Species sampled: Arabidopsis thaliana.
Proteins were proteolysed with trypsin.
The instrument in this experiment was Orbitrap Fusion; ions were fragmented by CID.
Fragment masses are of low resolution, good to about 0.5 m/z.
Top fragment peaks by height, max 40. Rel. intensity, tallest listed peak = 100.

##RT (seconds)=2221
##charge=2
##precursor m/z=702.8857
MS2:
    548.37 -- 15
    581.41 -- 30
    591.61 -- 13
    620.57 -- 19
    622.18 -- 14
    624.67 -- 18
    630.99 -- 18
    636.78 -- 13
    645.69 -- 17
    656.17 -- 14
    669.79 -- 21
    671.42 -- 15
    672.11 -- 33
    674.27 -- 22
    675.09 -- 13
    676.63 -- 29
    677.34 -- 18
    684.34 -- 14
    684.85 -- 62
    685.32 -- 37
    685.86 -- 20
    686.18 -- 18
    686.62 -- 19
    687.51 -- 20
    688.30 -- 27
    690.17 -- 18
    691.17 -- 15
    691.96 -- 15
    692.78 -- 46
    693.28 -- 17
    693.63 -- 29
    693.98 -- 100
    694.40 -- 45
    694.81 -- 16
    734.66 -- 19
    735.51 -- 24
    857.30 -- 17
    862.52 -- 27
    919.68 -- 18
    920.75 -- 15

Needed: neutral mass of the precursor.
It comes to 1403.757 Da, via (m/z − 1.00728) × 2.

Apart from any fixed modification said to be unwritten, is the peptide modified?
No, nothing to report.

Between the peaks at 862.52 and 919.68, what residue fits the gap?
Taking the difference yields 57.16, in agreement with glycine (G), residue mass 57.02.

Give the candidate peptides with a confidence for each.
- GSLNNGKGEFLLR - 0.99

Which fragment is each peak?
m/z 548.37: y4
m/z 677.34: y5
m/z 734.66: y6
m/z 862.52: y7
m/z 919.68: y8
m/z 671.42: b7
m/z 693.98: p-H2O²⁺